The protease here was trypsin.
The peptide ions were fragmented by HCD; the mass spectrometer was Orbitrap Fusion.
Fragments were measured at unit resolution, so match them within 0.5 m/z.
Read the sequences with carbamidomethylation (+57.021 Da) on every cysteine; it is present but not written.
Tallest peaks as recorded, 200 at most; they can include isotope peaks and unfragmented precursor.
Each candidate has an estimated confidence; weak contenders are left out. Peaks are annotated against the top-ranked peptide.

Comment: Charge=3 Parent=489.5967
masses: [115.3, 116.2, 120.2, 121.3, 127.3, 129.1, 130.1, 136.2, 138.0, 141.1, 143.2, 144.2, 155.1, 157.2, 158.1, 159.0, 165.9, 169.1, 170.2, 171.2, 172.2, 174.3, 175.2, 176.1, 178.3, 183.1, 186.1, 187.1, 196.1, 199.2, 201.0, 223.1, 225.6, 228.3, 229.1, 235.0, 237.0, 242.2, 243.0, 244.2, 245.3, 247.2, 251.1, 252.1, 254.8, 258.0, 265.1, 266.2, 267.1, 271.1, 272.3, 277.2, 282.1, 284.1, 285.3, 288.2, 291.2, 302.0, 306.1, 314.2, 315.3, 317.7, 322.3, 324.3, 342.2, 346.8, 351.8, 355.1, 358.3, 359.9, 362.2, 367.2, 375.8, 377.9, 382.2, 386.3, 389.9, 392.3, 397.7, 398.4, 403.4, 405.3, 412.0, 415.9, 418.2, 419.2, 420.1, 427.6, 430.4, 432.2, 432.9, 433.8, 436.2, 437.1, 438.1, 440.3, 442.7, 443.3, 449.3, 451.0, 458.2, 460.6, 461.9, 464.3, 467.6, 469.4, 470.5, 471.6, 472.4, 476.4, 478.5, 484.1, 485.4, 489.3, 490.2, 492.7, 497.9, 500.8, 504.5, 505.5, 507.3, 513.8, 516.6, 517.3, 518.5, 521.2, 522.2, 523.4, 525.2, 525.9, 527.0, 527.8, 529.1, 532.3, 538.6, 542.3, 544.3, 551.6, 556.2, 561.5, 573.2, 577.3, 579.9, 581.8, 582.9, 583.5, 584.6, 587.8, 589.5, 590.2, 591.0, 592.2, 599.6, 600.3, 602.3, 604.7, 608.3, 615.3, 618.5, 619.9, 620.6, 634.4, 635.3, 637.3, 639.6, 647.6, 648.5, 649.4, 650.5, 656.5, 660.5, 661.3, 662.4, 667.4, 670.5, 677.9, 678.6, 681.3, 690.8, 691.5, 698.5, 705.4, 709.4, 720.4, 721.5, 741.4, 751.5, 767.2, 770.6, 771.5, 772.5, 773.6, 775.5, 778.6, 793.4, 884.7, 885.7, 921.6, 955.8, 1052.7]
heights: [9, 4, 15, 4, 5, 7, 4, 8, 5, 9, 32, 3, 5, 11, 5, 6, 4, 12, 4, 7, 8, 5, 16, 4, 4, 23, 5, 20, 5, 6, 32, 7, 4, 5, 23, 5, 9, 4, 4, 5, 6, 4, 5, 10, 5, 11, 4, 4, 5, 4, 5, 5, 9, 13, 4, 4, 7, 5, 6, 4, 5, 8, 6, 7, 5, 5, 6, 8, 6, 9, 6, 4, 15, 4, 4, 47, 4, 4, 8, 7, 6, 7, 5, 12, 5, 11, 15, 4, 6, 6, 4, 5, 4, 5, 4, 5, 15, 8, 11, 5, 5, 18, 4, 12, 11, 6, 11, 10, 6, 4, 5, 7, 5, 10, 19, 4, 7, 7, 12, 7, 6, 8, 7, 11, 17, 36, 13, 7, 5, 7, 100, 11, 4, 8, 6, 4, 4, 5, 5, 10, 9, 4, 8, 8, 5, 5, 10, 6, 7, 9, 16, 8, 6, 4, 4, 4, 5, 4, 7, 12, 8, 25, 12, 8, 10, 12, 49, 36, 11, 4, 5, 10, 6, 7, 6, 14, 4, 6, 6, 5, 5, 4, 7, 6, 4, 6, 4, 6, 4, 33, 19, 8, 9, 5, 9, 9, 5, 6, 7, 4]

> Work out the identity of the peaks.
175.2 [y1 +R]; 464.3 [y4 +AFA]; 521.2 [y5 +G]; 634.4 [y6 +I]; 771.5 [y7 +H]; 386.3 [y7^2]; 884.7 [y8 +L]; 442.7 [y8^2]; 1052.7 [y10 +PA]; 527.0 [y10^2]; 584.6 [y11^2 +D]; 619.9 [y12^2 +A]; 229.1 [b2 +LD]; 157.2 [y1-18]; 282.1 [b3-18]; 201.0 [a2]; 120.2 [imm F]; 522.2 [y5 M+1]; 635.3 [y6 M+1]; 772.5 [y7 M+1]; 885.7 [y8 M+1]

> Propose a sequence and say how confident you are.
LDADPALHIGAFAR (confidence 0.99)

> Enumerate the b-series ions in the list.
b2.

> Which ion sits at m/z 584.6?
m/z 584.6 is identified as y11^2, representing the last 11 residues (DPALHIGAFAR), charge 2+.